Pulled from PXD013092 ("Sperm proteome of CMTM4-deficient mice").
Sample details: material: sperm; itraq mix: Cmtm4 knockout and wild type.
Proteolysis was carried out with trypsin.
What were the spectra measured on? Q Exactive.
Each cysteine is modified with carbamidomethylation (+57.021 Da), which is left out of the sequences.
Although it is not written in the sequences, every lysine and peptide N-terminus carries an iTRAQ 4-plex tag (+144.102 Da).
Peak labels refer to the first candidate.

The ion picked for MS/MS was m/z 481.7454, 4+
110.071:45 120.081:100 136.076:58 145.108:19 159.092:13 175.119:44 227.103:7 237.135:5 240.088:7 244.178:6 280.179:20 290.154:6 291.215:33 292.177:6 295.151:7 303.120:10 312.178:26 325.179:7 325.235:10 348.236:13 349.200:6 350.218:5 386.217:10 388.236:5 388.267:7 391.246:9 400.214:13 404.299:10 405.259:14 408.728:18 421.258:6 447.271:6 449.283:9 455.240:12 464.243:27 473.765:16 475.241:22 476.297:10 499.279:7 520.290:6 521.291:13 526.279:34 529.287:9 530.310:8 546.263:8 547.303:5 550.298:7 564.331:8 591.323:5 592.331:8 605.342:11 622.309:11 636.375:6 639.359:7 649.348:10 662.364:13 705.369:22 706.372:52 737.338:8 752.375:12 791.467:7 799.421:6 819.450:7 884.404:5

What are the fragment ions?
175.119 -> y1 +R; 312.178 -> y2 +H; 475.241 -> y3 +Y; 622.309 -> y4 +F; 737.338 -> y5 +D; 884.404 -> y6 +F; 244.178 -> b1 +V; 391.246 -> b2 +F; 605.342 -> b4 +VD; 662.364 -> b5 +G; 799.421 -> b6 +H; 400.214 -> b6^2; 464.243 -> b7^2 +Q; 295.151 -> y2-NH3; 455.240 -> b7-H2O^2; 526.279 -> internal-HQLF; 110.071 -> imm. H; 120.081 -> imm. F; 136.076 -> imm. Y; 145.108 -> tag ion

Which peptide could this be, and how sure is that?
{"VFVDGHQLFDFYHR": "firm, 99%"}

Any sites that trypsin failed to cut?
It has none.